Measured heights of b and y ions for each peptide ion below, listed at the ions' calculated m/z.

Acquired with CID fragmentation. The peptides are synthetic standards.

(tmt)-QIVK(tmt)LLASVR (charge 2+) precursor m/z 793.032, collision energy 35
273.174=3.0 = y5²⁺
274.187=1.0 = y2
358.229=20.0 = b1
361.219=4.0 = y3
432.257=10.0 = y4
471.313=13.0 = b2
508.345=3.0 = y7²⁺
520.865=14.0 = b5²⁺
545.341=10.0 = y5
557.879=8.0 = y8²⁺
570.381=11.0 = b3
577.407=30.0 = b6²⁺
612.926=30.0 = b7²⁺
614.421=16.0 = y9²⁺
656.442=31.0 = b8²⁺
658.425=100.0 = y6
705.976=15.0 = b9²⁺
927.639=11.0 = b4
1015.683=12.0 = y7
1040.723=16.0 = b5
1114.751=22.0 = y8
1153.807=11.0 = b6
1224.844=9.0 = b7
1227.835=27.0 = y9
1311.876=6.0 = b8
1410.945=21.0 = b9

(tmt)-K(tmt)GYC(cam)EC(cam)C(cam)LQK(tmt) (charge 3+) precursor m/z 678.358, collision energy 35
294.218=4.4 = b1²⁺
376.276=57.8 = y1
404.260=15.6 = b3²⁺
469.243=2.2 = y5²⁺
484.275=26.7 = b4²⁺
504.334=75.5 = y2
548.797=77.8 = b5²⁺
587.428=13.3 = b1
613.780=13.3 = y7²⁺
617.418=57.8 = y3
628.812=57.8 = b6²⁺
644.450=17.8 = b2
695.312=84.4 = y8²⁺
708.827=100.0 = b7²⁺
723.823=2.2 = y9²⁺
765.369=73.3 = b8²⁺
777.449=40.0 = y4
807.513=13.3 = b3
829.399=46.7 = b9²⁺
937.480=91.1 = y5
967.544=2.2 = b4
1066.522=11.1 = y6
1096.586=11.1 = b5
1226.553=8.9 = y7
1446.638=4.4 = y9
1529.731=4.4 = b8

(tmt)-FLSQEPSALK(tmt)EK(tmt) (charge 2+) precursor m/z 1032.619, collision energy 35
376.276=7.0 = y1
377.239=13.0 = b1
490.323=12.0 = b2
505.318=5.0 = y2
577.355=10.0 = b3
615.895=13.0 = y7²⁺
680.416=1.0 = y8²⁺
705.413=14.0 = b4
744.445=2.0 = y9²⁺
780.464=5.0 = b10²⁺
787.961=8.0 = y10²⁺
834.456=70.0 = b5
844.985=21.0 = b11²⁺
862.576=12.0 = y3
931.509=2.0 = b6
975.660=9.0 = y4
1018.541=2.0 = b7
1046.697=5.0 = y5
1089.578=7.0 = b8
1133.729=3.0 = y6
1202.662=8.0 = b9
1230.782=100.0 = y7
1359.825=14.0 = y8
1487.883=6.0 = y9
1559.920=5.0 = b10
1574.915=24.0 = y10
1688.000=10.0 = y11
1688.962=18.0 = b11

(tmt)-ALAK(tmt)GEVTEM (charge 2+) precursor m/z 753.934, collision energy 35
301.207=11.0 = b1
414.291=8.0 = b2
450.308=4.0 = b5²⁺
485.328=5.0 = b3
511.773=3.0 = y7²⁺
514.829=55.0 = b6²⁺
547.292=4.0 = y8²⁺
564.363=36.0 = b7²⁺
603.834=2.0 = y9²⁺
608.260=1.0 = y5
614.887=47.0 = b8²⁺
665.281=19.0 = y6
679.408=100.0 = b9²⁺
842.586=4.0 = b4
899.608=1.0 = b5
1022.539=7.0 = y7
1028.651=4.0 = b6
1093.576=9.0 = y8
1127.719=4.0 = b7
1206.660=13.0 = y9
1228.767=1.0 = b8

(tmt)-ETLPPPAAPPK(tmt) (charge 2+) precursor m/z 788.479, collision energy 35
359.213=6.0 = b1
376.276=17.0 = y1
405.258=1.0 = y6²⁺
453.784=4.0 = y7²⁺
460.260=21.0 = b2
473.328=5.0 = y2
502.311=15.0 = y8²⁺
570.381=51.0 = y3
573.345=73.0 = b3
641.418=8.0 = y4
670.397=10.0 = b4
712.456=1.0 = y5
809.508=8.0 = y6
906.561=16.0 = y7
935.540=5.0 = b7
1003.614=100.0 = y8
1006.577=28.0 = b8
1116.698=3.0 = y9
1217.745=2.0 = y10

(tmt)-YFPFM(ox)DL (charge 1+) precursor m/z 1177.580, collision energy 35
393.234=13.0 = b1
394.164=1.0 = y3
540.302=56.0 = b2
541.233=3.0 = y4
637.355=2.0 = b3
638.285=12.0 = y5
784.423=14.0 = b4
785.354=28.0 = y6
931.459=12.0 = b5
1046.485=100.0 = b6

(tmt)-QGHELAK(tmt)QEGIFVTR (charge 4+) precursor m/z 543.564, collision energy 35
175.119=2.0 = y1
261.655=3.0 = y4²⁺
276.658=40.0 = b3²⁺
318.197=2.0 = y5²⁺
341.180=99.0 = b4²⁺
358.229=6.0 = b1
375.235=12.0 = y3
397.722=47.0 = b5²⁺
408.248=64.0 = b7³⁺
411.229=2.0 = y7²⁺
415.250=17.0 = b2
433.240=26.0 = b6²⁺
450.935=52.0 = b8³⁺
459.940=1.0 = y10³⁺
475.259=3.0 = y8²⁺
493.949=84.0 = b9³⁺
497.635=2.0 = y11³⁺
512.956=67.0 = b10³⁺
522.303=48.0 = y4
550.651=14.0 = b11³⁺
552.309=26.0 = b3
586.335=3.0 = y13³⁺
599.674=11.0 = b12³⁺
605.342=3.0 = y14³⁺
611.869=22.0 = b7²⁺
632.696=3.0 = b13³⁺
635.388=10.0 = y5
653.888=61.0 = y9²⁺
666.379=10.0 = b14³⁺
675.898=5.0 = b8²⁺
681.352=18.0 = b4
689.406=100.0 = y10²⁺
692.409=53.0 = y6
740.420=4.0 = b9²⁺
745.948=82.0 = y11²⁺
768.930=11.0 = b10²⁺
794.436=2.0 = b5
810.470=44.0 = y12²⁺
821.452=15.0 = y7
825.472=7.0 = b11²⁺
949.510=11.0 = y8

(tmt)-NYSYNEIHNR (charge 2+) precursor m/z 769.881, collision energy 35
289.162=5.0 = y2
344.213=29.0 = b1
391.699=4.0 = y6²⁺
426.221=14.0 = y3
507.276=22.0 = b2
539.305=63.0 = y4
594.308=18.0 = b3
598.278=1.0 = y9²⁺
625.804=23.0 = b8²⁺
668.347=14.0 = y5
682.825=29.0 = b9²⁺
757.372=9.0 = b4
782.390=11.0 = y6
871.415=24.0 = b5
945.454=21.0 = y7
1000.457=100.0 = b6
1032.486=47.0 = y8
1113.541=64.0 = b7
1195.549=34.0 = y9
1250.600=12.0 = b8
1364.643=23.0 = b9

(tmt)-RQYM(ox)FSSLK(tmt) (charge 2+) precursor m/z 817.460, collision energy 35
332.216=2.0 = y4²⁺
376.276=100.0 = y1
386.271=46.0 = b1
486.252=9.0 = b5²⁺
489.360=18.0 = y2
514.330=5.0 = b2
529.768=2.0 = b6²⁺
560.799=4.0 = y7²⁺
573.284=9.0 = b7²⁺
576.392=26.0 = y3
624.828=4.0 = y8²⁺
629.826=21.0 = b8²⁺
663.424=25.0 = y4
677.393=11.0 = b3
810.492=51.0 = y5
824.429=2.0 = b4
957.528=6.0 = y6
971.497=9.0 = b5
1058.529=8.0 = b6
1120.591=8.0 = y7
1145.561=11.0 = b7
1248.650=22.0 = y8
1258.645=32.0 = b8

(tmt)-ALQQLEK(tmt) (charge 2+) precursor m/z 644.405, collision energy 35
301.207=51.0 = b1
376.276=100.0 = y1
414.291=49.0 = b2
494.305=2.0 = y6²⁺
505.318=47.0 = y2
542.350=55.0 = b3
618.402=51.0 = y3
670.409=43.0 = b4
746.461=49.0 = y4
783.493=36.0 = b5
874.520=58.0 = y5
912.535=88.0 = b6
987.604=41.0 = y6

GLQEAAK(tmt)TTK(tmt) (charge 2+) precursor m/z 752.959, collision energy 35
299.171=2.0 = b3
376.276=31.0 = y1
428.214=3.0 = b4
477.323=24.0 = y2
499.251=4.0 = b5
503.837=25.0 = y5²⁺
514.801=25.0 = b8²⁺
539.355=100.0 = y6²⁺
570.288=4.0 = b6
578.371=54.0 = y3
603.877=41.0 = y7²⁺
667.906=64.0 = y8²⁺
724.448=9.0 = y9²⁺
927.546=47.0 = b7
935.629=32.0 = y4
1006.666=32.0 = y5
1028.594=16.0 = b8
1077.703=18.0 = y6
1129.641=19.0 = b9
1206.746=11.0 = y7
1334.804=3.0 = y8

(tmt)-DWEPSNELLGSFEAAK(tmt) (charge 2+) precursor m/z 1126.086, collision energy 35
345.197=20.0 = b1
376.276=14.0 = y1
447.313=12.0 = y2
518.350=20.0 = y3
531.276=21.0 = b2
647.393=12.0 = y4
660.319=96.0 = b3
757.372=3.0 = b4
794.461=15.0 = y5
796.430=3.0 = y13²⁺
844.404=7.0 = b5
881.493=17.0 = y6
938.514=66.0 = y7
953.991=1.0 = y15²⁺
958.447=12.0 = b6
1051.599=32.0 = y8
1087.489=32.0 = b7
1164.683=22.0 = y9
1200.573=28.0 = b8
1293.725=11.0 = y10
1313.657=33.0 = b9
1370.679=7.0 = b10
1407.768=6.0 = y11
1457.711=6.0 = b11
1494.800=5.0 = y12
1591.853=100.0 = y13
1604.779=3.0 = b12
1720.896=10.0 = y14
1733.822=11.0 = b13
1804.859=6.0 = b14
1875.896=8.0 = b15
1906.975=12.0 = y15

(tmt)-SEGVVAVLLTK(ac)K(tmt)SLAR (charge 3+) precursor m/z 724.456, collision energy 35
246.156=4.0 = y2
317.202=8.0 = b1
359.240=5.0 = y3
402.269=8.0 = y5²⁺
446.245=39.0 = b2
487.321=6.0 = y6²⁺
503.266=15.0 = b3
537.845=15.0 = y7²⁺
594.387=20.0 = y8²⁺
602.335=74.0 = b4
650.929=17.0 = y9²⁺
684.919=3.0 = b11²⁺
700.464=19.0 = y10²⁺
701.403=48.0 = b5
735.982=13.0 = y11²⁺
772.440=73.0 = b6
785.516=18.0 = y12²⁺
803.530=26.0 = y5
835.051=10.0 = y13²⁺
863.561=100.0 = y14²⁺
871.509=60.0 = b7
907.064=40.0 = b13²⁺
928.083=30.0 = y15²⁺
963.606=16.0 = b14²⁺
973.636=23.0 = y6
984.593=32.0 = b8
999.124=85.0 = b15²⁺
1074.683=38.0 = y7
1097.677=11.0 = b9
1187.767=24.0 = y8
1198.724=6.0 = b10
1300.851=19.0 = y9
1399.920=5.0 = y10
1470.957=6.0 = y11
1570.025=6.0 = y12

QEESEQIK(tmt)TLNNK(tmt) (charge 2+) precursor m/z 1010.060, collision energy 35
376.276=85.0 = y1
474.183=5.0 = b4
490.319=86.0 = y2
588.379=11.0 = y6²⁺
601.317=4.0 = b8²⁺
603.226=82.0 = b5
604.362=25.0 = y3
708.951=5.0 = y8²⁺
717.446=4.0 = y4
731.284=76.0 = b6
765.404=27.0 = b11²⁺
773.472=9.0 = y9²⁺
818.493=5.0 = y5
822.426=57.0 = b12²⁺
844.368=8.0 = b7
881.509=2.0 = y11²⁺
946.030=16.0 = y12²⁺
1175.751=68.0 = y6
1201.626=7.0 = b8
1288.835=35.0 = y7
1302.674=4.0 = b9
1415.758=75.0 = b10
1416.894=100.0 = y8
1529.801=77.0 = b11
1545.937=20.0 = y9
1643.844=30.0 = b12
1762.011=2.0 = y11